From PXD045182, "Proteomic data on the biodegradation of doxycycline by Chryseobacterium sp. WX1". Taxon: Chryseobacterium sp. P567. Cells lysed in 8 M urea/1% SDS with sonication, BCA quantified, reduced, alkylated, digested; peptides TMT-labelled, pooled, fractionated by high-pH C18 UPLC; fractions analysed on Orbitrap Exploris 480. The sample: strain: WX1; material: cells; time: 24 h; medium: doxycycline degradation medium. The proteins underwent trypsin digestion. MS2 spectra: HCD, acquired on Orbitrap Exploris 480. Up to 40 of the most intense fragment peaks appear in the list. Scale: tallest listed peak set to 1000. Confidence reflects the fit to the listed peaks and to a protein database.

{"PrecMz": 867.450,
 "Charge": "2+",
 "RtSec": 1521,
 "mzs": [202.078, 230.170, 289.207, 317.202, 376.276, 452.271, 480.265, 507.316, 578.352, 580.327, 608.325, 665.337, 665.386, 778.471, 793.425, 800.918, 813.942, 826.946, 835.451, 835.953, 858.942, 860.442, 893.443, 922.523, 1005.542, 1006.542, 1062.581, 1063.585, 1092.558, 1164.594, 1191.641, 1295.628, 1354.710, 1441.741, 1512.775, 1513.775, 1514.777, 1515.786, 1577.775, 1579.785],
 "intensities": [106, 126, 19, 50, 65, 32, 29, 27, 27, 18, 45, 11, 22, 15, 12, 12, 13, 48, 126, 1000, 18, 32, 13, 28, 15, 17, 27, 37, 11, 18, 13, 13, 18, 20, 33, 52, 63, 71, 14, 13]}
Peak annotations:
y(1) +K[TMT6plex]: 376.28
y(2) +M: 507.32
y(3) +A: 578.35
y(4) +S: 665.39
y(5) +L: 778.47
y(7) +GS: 922.52
b(1) +[TMT6plex]-S: 317.20
b(2) +Y: 480.27
b(3) +Q: 608.33
y(9)-CH4SO: 1062.58
b(9)-CH4SO: 1092.56
a(1): 289.21
a(2): 452.27
a(3): 580.33
precursor-CH4SO^2+: 835.45
precursor-NH3^2+: 858.94
intact tag: 230.17
Assignment: [TMT6plex]-SYQGM[Oxidation]GSLSAMK[TMT6plex]
Reliability: very high, 99%
Elemental formula: C68[13C]8H126N16[15N]2O23S2
Monoisotopic mass: 1732.8894 Da
Cleavages seen: 9 of 11
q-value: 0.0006
Source protein: Inosine-5'-monophosphate dehydrogenase (guaB, A0A5R9PSR5)
Residues: 386-397
Residues the ladder does not order: G4-M5, G6-S7